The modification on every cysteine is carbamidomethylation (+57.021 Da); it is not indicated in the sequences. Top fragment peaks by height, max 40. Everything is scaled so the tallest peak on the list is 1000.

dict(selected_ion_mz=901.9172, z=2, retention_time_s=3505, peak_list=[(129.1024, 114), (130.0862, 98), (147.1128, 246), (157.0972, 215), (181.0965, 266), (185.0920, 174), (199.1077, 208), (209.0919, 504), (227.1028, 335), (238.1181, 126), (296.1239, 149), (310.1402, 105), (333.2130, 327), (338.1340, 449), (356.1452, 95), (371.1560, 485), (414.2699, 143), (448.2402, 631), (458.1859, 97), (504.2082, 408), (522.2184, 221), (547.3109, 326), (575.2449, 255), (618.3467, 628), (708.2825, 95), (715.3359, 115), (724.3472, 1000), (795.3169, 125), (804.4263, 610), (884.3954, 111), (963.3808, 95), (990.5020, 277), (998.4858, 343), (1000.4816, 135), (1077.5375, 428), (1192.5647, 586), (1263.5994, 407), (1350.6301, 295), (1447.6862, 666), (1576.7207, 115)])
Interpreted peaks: 724.3472 = y13²⁺ | 1447.6862 = y13 | 448.2402 = y4 | 618.3467 = y6 | 804.4263 = y7 | 1192.5647 = y10 | 209.0919 = b2-H2O | 371.1560 = int(PSAD) | 338.1340 = b3-H2O | 1077.5375 = y9 | 1263.5994 = y11 | 227.1028 = b2 | 333.2130 = y3 | 547.3109 = y5 | 1350.6301 = y12 | 990.5020 = y8 | 147.1128 = y1 | 522.2184 = b5-H2O | 157.0972 = int(PS-CO) | 199.1077 = a2 | 185.0920 = int(PS) | 795.3169 = b8-H2O | 715.3359 = y13-H2O²⁺ | 1576.7207 = y14 | 129.1024 = y1-H2O | 130.0862 = y1-NH3 | 458.1859 = int(PSADS) | 356.1452 = b3 | 708.2825 = b7-H2O
Likeliest peptide: EPEPSADSWWAVDSVK
Chance of being right: 99%
Competing matches: none found
Mods: none
Chemical formula: C81H115N19O28
Calculated monoisotopic mass: 1801.8159 Da
Precursor mass error: +2.2 ppm
Explained intensity: 82%
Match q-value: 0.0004
Organism: Psylliodes chrysocephalus
Measured neutral mass: 1801.820 Da

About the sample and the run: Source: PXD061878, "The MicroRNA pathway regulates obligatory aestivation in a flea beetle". The sample under study is from Psylliodes chrysocephalus. Conditions of this sample: material: whole body, adult females (pool of 4). Digestion of the proteins employed trypsin. Spectra were acquired by HCD fragmentation; the instrument was Q Exactive.